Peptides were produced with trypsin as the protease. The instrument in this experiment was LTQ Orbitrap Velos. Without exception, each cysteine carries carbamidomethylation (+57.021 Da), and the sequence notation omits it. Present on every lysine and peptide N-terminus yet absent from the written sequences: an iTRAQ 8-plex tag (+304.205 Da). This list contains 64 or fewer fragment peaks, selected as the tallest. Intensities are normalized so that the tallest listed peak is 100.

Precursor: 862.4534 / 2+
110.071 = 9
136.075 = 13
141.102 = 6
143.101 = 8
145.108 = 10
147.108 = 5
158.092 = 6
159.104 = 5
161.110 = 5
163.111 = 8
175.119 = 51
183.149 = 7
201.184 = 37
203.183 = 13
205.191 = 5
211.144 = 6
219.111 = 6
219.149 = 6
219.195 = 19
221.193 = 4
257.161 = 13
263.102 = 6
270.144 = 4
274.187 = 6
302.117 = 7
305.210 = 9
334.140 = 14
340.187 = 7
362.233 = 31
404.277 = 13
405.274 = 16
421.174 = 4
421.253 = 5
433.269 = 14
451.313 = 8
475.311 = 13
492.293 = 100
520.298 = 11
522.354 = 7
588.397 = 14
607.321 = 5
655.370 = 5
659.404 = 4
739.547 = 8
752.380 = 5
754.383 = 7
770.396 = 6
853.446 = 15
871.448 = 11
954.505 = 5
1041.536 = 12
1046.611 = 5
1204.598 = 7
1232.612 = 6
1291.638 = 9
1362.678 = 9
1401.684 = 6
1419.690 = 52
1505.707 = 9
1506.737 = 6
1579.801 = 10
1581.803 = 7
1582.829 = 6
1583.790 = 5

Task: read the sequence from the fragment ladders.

The neutral mass calculated from the precursor m/z 862.4534 and charge 2+ is 1722.892 Da.

The y ions, taken from the C-terminus, build up from water plus a proton (19.018):
y1 175.119: +156.101 = R
y2 274.187: +99.068 = V
y3 421.253: +147.066 = F
y4 492.293: +71.040 = A
y5 607.321: +115.028 = D
y6 754.383: +147.062 = F
y7 853.446: +99.063 = V
y8 954.505: +101.059 = T
y9 1041.536: +87.031 = S
y10 1204.598: +163.062 = Y
y11 1291.638: +87.040 = S
y12 1362.678: +71.040 = A
Between the last y ion and the whole peptide (MH+): 361.22 = G with the terminal +304.21

b series from the N-terminal end, starting value H+ (1.007):
b1 362.233: +361.226 = G with the terminal +304.21
b2 433.269: +71.036 = A
b3 520.298: +87.029 = S
b5 770.396: +250.098 = a gap that could be S + Y
b6 871.448: +101.052 = T
b? 1232.612: +361.164 = an unassigned stretch

Peptide matched to the spectrum: GASYSTVFDAFVR, computed mass 1722.888 Da.

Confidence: 99%
Identified fragments:
175.119: y1+ +R
274.187: y2+ +V
421.253: y3+ +F
492.293: y4+ +A
607.321: y5+ +D
754.383: y6+ +F
853.446: y7+ +V
954.505: y8+ +T
1041.536: y9+ +S
1204.598: y10+ +Y
1291.638: y11+ +S
1362.678: y12+ +A
362.233: b1+ +G
433.269: b2+ +A
520.298: b3+ +S
770.396: b5+ +YS
871.448: b6+ +T
1232.612: b9+ +VFD
158.092: y1-NH3+
257.161: y2-NH3+
752.380: b5-H2O+
405.274: a2+
219.111: internal-AF
263.102: internal-FD
334.140: internal-FDA
136.075: imm Y
305.210: tag ion